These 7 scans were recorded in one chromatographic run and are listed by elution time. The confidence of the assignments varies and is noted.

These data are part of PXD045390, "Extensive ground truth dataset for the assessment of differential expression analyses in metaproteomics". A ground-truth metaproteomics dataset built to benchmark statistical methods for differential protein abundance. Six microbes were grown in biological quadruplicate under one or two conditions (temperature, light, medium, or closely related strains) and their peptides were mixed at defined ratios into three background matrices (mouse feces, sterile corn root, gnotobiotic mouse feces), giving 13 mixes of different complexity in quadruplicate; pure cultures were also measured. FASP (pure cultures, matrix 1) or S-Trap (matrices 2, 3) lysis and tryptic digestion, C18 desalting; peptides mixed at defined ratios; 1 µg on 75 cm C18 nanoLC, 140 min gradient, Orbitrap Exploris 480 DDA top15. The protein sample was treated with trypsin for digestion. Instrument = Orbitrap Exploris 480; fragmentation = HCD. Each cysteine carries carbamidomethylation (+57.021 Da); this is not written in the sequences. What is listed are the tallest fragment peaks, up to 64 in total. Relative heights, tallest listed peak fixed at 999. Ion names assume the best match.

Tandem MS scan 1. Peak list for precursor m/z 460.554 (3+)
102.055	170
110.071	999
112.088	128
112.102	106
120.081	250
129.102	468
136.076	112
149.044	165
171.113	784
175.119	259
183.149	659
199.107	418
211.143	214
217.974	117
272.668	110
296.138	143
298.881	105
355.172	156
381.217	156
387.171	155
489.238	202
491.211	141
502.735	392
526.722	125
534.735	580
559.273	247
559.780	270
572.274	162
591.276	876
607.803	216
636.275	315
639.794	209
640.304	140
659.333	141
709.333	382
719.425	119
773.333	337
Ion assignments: imm. E at 102.055; imm. H at 110.071; imm. R-NH3 at 112.088; a2 at 171.113; y1 at 175.119; internal PL-CO at 183.149; b2 at 199.107; internal PL at 211.143; y6-CH4SO²⁺ at 355.172; b4-H2O at 381.217; y6²⁺ at 387.171; y4 at 489.238; y8²⁺ at 491.211; y9-CH4SO²⁺ at 502.735; y9²⁺ at 534.735; y10-CH4SO²⁺ at 559.273; y5-CH4SO at 572.274; y10²⁺ at 591.276; y11-CH4SO²⁺ at 607.803; y5 at 636.275; y11²⁺ at 639.794; y6-CH4SO at 709.333; y6 at 773.333
Interpretation: TPLSAHHM[Oxidation]ENAR
Confidence: almost certain
Elemental formula: C56H90N20O19S
Measured neutral mass: 1378.640 Da

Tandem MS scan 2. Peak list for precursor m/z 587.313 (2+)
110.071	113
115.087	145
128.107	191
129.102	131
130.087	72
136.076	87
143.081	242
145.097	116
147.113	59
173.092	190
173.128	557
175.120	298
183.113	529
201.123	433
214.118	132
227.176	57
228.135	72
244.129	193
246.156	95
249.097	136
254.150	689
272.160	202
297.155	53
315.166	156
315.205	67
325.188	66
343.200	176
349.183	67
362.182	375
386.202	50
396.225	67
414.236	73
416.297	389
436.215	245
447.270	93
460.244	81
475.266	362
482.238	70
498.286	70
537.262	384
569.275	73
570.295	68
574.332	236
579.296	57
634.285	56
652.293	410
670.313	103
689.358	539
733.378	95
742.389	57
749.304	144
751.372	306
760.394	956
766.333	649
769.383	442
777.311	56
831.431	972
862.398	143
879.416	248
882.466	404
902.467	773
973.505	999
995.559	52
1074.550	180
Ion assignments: internal AA-CO at 115.087; internal AA at 143.081; internal TA-CO at 145.097; internal TA at 173.092; a2 at 173.128; y1 at 175.120; b2-H2O at 183.113; b2 at 201.123; internal AAA at 214.118; internal TAA at 244.129; y2 at 246.156; b3-H2O at 254.150; b3 at 272.160; internal TAAA at 315.166; a4 at 315.205; b4-H2O at 325.188; b4 at 343.200; b5-H2O at 396.225; b5 at 414.236; y5 at 574.332; y6 at 689.358; y7-H2O at 742.389; y7 at 760.394; y8 at 831.431; y9 at 902.467; y10 at 973.505; y11 at 1074.550
Interpretation: VTAAAADNTIAR
Confidence: almost certain
Elemental formula: C48H84N16O18
Measured neutral mass: 1172.611 Da

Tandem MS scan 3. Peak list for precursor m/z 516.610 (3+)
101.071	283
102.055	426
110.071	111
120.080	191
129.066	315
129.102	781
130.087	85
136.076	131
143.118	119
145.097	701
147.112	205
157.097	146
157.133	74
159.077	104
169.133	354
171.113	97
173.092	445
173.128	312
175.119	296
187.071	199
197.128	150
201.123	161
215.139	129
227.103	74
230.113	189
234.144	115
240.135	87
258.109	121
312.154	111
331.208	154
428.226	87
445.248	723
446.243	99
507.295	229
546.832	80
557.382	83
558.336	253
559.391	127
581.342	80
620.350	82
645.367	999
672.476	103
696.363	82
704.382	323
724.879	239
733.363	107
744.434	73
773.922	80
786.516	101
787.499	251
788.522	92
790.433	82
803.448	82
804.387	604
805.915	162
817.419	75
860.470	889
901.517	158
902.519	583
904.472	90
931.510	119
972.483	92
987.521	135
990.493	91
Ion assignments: imm. E at 102.055; imm. F at 120.080; a2 at 129.102; b2 at 157.097; y1 at 175.119; y3 at 331.208; y4-NH3 at 428.226; y4 at 445.248; y5 at 558.336; y6 at 645.367; y13²⁺ at 696.363; y14²⁺ at 724.879; y7 at 744.434; b8 at 804.387; b10-H2O at 972.483; y10 at 987.521; b10 at 990.493
Interpretation: VGFEKGDAVSINGVR
Confidence: almost certain
Elemental formula: C67H110N20O22
Measured neutral mass: 1546.808 Da

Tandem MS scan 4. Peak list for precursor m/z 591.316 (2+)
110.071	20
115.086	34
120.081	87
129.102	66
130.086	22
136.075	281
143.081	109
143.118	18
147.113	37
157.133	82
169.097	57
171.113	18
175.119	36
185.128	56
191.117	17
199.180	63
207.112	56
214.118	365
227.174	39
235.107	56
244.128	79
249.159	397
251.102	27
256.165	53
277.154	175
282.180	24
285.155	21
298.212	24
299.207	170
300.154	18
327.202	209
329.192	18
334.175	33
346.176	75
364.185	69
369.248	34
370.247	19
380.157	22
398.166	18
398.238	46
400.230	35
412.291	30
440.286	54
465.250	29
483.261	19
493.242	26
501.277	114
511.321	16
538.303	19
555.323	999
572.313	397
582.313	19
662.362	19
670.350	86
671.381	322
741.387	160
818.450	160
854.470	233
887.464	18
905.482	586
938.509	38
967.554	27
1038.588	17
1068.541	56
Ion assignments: imm. F at 120.081; imm. Y at 136.075; internal VA-CO at 143.118; internal VA at 171.113; internal SF-CO at 207.112; internal SF at 235.107; y2 at 244.128; a2 at 249.159; internal YS at 251.102; b2 at 277.154; internal ATR at 329.192; internal SFV at 334.175; b3-H2O at 346.176; b3 at 364.185; y3 at 400.230; y4-H2O at 483.261; b4-H2O at 493.242; y4 at 501.277; y5 at 572.313; parent-H2O²⁺ at 582.313; y6 at 671.381; y7 at 818.450; y8-H2O at 887.464; y8 at 905.482; b8 at 938.509; y9 at 1068.541
Interpretation: LYSFVATRPQ
Confidence: highly likely
Elemental formula: C55H84N14O15
Protein: Putative methyltransferase (RL0814, Q7WYR7)
Protein positions: 271-280
Species: Rhizobium johnstonii
Measured neutral mass: 1180.617 Da
Probable second peptide in the scan: AAAILADPPSVR (2+), giving b2 at 143.081; y1 at 175.119; b3 at 214.118; b4 at 327.202; b5 at 440.286; b6 at 511.321; y5 at 555.323; y6 at 670.350; y7 at 741.387; y8 at 854.470; y9 at 967.554; y10 at 1038.588

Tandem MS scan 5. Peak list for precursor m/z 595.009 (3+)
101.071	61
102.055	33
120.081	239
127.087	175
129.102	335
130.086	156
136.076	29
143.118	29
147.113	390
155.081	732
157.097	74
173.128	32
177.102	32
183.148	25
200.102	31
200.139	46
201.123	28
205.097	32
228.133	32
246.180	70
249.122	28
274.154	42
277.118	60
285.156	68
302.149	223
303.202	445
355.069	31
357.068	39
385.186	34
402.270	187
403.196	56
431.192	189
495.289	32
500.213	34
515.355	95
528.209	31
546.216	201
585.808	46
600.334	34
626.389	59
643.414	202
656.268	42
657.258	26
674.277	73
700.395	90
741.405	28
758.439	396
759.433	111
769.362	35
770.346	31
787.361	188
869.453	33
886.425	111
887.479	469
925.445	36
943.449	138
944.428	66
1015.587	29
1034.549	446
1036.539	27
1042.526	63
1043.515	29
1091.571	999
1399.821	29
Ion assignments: imm. Q at 101.071; a2 at 129.102; y1-NH3 at 130.086; y1 at 147.113; b2 at 157.097; b3 at 285.156; y12²⁺ at 700.395
Interpretation: GVQVPTWASQLIDLKK
Confidence: about even
Measured neutral mass: 1782.005 Da

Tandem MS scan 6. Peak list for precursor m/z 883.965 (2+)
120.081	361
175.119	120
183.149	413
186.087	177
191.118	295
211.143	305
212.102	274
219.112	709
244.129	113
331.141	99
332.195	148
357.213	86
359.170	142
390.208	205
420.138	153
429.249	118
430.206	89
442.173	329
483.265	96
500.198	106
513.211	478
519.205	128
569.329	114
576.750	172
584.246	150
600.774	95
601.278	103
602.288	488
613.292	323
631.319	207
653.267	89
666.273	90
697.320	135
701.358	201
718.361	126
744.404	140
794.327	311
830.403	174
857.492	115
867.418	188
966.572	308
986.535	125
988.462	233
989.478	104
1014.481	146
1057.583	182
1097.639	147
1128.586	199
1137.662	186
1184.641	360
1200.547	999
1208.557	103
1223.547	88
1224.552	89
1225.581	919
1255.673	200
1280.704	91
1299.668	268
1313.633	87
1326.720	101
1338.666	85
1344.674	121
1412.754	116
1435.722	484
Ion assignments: imm. F at 120.081; a2 at 191.118; b2 at 219.112; b3 at 332.195; internal PNF at 359.170; b4 at 429.249; y11²⁺ at 613.292; y6 at 697.320; y13²⁺ at 718.361; y8 at 867.418; y9 at 1014.481; y11-NH3 at 1208.557; y11 at 1225.581; y12 at 1338.666; y13 at 1435.722
Interpretation: AFLPLPNFGLGYNESK
Confidence: about even
Close rivals: AFLPLPNFGIGYNESK - about even
These differ only by I and L, which have the same mass.
Measured neutral mass: 1765.915 Da
Probable second peptide in the scan: CMQVFQPNFALLPDSAEVPDGASR (3+), giving y1 at 175.119; y4 at 390.208; b3 at 420.138; b4 at 519.205; y6 at 602.288; b5 at 666.273; y7 at 701.358; b6 at 794.327; y8 at 830.403; y10 at 988.462; y12 at 1200.547; y13 at 1313.633

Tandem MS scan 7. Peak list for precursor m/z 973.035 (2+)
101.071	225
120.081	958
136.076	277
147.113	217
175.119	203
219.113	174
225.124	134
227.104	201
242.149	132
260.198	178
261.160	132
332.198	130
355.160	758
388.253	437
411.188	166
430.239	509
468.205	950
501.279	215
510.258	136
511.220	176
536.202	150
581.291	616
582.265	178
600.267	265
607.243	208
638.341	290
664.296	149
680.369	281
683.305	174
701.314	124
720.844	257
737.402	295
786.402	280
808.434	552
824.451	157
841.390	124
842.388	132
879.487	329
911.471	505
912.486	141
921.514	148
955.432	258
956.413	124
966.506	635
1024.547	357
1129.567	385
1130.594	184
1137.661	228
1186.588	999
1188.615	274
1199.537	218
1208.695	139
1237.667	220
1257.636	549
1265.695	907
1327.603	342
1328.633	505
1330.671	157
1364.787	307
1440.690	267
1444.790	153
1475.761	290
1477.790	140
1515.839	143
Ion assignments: imm. Q at 101.071; y1 at 175.119; internal GAL at 242.149; b4 at 411.188; y4 at 430.239; b5 at 468.205; y5 at 501.279; b6 at 581.291; y6 at 638.341; b7 at 680.369; y7 at 737.402; b9 at 808.434; y8 at 824.451; y9 at 911.471; b10 at 921.514; y10 at 1024.547; y12 at 1208.695; y13 at 1265.695; y14 at 1364.787; b15 at 1444.790; b16 at 1515.839
Interpretation: [Gln->pyro-Glu]-QADIGLVGALISSVHAPASR
Confidence: highly likely
Elemental formula: C85H141N25O27
Measured neutral mass: 1944.055 Da
Probable second peptide in the scan: ELGGDGATGTNPEQLFAAGYSACFLGALK (3+), giving y1 at 147.113; y2 at 260.198; y4 at 388.253; b7 at 600.267; b8 at 701.314; y9 at 966.506; y10 at 1129.567; y11 at 1186.588; y12 at 1257.636